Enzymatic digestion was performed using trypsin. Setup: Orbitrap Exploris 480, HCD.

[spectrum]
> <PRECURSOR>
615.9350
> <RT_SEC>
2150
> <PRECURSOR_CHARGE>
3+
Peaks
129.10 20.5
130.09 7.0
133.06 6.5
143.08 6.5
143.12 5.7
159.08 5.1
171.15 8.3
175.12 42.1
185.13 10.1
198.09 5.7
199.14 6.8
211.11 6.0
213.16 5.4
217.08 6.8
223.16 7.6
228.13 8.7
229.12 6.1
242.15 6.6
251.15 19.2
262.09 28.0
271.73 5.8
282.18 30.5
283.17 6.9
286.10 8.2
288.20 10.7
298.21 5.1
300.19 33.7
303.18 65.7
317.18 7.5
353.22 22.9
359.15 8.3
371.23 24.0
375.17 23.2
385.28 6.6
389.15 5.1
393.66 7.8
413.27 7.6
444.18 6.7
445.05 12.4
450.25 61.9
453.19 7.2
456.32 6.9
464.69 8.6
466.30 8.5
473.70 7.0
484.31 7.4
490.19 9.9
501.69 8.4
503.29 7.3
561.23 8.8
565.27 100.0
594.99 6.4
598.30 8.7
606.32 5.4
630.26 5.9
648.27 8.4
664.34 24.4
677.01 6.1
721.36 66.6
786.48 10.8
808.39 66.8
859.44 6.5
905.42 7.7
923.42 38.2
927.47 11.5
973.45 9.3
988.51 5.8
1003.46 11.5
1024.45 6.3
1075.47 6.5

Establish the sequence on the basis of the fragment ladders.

The neutral mass of the precursor (m/z 615.9350, 3+) is 1844.783 Da.

y series from the C-terminal end, starting value H2O + H+ (19.018):
y1 175.12: +156.10 = R
y 303.18: +128.06 = maybe Q, or A + G; order not shown
y 450.25: +147.07 = F
y 565.27: +115.02 = D
y 664.34: +99.07 = V
y 721.36: +57.02 = G
y 808.39: +87.03 = S
y 923.42: +115.03 = D
What is left from the last y ion to MH+: 922.37 = an unresolved gap

b series, N-terminal end first, starting from the mass of a proton (1.007):
b2 262.09: +261.08 = maybe M(+15.99) + N; order not shown
b3 375.17: +113.08 = L/I
b4 490.19: +115.02 = D
b5 561.23: +71.04 = A
b6 648.27: +87.04 = S

Joining the ladders at b 648.27 and y 923.42: 275.11 = maybe F + Q, or M(+15.99) + Q; order not shown

Together the steps give <gap 261.08>LDAS<gap 275.11>DSGVDF<gap 128.06>R, with each open stretch written as its mass. Read L as L or I.

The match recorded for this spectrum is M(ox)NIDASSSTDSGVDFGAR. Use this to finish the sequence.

Gap 261.08 -> M(ox)N (261.078)
Gap 275.11 -> SST (275.112)
Gap 128.06 -> GA (128.059)
Its calculated mass is 1844.785 Da, and the precursor gives 1844.783.

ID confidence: firm, 99%
What each peak is: int(AS) 159.08; y(1) 175.12; b(2)-CH4SO 198.09; int(TD) 217.08; int(NI) 228.13; int(ID) 229.12; b(2) 262.09; y(3) 303.18; b(3) 375.17; y(4) 450.25; b(4) 490.19; b(5) 561.23; y(5) 565.27; b(6)-H2O 630.26; b(6) 648.27; y(6) 664.34; y(7) 721.36; y(8) 808.39; y(9)-H2O 905.42; y(9) 923.42